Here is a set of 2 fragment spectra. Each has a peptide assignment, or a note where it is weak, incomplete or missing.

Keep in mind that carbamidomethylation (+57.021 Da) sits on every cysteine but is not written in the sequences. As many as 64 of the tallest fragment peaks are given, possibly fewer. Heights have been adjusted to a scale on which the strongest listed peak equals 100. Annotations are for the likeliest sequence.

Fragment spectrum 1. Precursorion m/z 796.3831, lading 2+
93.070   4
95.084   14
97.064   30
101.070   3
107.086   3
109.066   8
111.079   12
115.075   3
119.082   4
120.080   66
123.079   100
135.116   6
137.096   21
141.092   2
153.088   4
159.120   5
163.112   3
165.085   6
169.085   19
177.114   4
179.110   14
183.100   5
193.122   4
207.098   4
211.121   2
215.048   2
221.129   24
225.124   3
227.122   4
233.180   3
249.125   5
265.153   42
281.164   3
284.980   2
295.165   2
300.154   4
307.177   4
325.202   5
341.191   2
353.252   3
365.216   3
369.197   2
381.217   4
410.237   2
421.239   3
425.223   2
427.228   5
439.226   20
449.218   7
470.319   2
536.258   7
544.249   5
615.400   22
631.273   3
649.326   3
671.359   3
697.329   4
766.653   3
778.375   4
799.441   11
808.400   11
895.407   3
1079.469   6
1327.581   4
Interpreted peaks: 265.153: y_2+, 808.400: y_7+, 895.407: y_8+, 249.125: b_2+, 697.329: b_6+, 1327.581: b_12+, 221.129: a_2+, 300.154: LGE internal, 449.218: FPGF internal, 120.080: immonium F
Candidate sequences:
1. TFPGFFSPM(+15.99)LGEFV | 0.75
Precursor neutral mass: 1590.752 Da

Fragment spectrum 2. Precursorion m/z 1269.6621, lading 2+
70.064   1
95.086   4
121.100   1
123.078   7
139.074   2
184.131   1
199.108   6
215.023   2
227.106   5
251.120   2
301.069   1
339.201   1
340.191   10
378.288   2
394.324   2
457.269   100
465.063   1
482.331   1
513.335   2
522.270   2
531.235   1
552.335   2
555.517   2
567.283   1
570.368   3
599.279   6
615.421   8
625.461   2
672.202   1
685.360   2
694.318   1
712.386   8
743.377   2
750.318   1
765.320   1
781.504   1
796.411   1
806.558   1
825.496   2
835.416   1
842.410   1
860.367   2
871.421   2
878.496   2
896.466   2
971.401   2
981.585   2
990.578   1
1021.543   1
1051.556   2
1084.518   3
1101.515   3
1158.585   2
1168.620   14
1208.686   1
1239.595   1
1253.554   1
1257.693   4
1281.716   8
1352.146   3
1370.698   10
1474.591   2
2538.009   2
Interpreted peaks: 457.269: y_4+, 570.368: y_5+, 685.360: y_6+, 871.421: y_7+, 1168.620: y_10+, 1281.716: y_11+, 531.235: b_5+, 860.367: b_8+, 1101.515: b_10+, 1370.698: b_13+, 552.335: y_5-H2O+, 971.401: b_9-NH3+, 1084.518: b_10-NH3+, 1239.595: b_12-H2O+, 199.108: PE-CO internal, 227.106: PE internal, 340.191: IPE internal, 599.279: PLSWD internal, 70.064: immonium P
Candidate sequences:
1. QDSLSSQNQLGVLPLSWDIPELV | 0.90
Monoisotopic mass: 2537.3013 Da; Mass error: +3.3 ppm; Explained intensity: 67%; Cleavages seen: 9 of 22; Protein match: Complement C3 (C3, P01024); Precursor neutral mass: 2537.310 Da

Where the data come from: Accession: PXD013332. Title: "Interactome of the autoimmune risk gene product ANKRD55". organism=Homo sapiens. FLAG immunoprecipitation; SDS-PAGE with SYPRO Ruby staining; whole lanes cut into gel pieces; in-gel trypsin digestion; nanoAcquity UPLC with BEH130 C18 column, 60 min gradient; LTQ Orbitrap XL DDA with CID top 6; some samples TiO2 phosphopeptide enrichment. Sample details: strain: HEK293; material: cells; genotype: untransfected (mock); extract: total protein extract, FLAG immunoprecipitate; method: nanoLC-MS/MS, LTQ Orbitrap XL, DDA CID. Proteolytic enzyme: trypsin. For these spectra the fragmentation method was CID.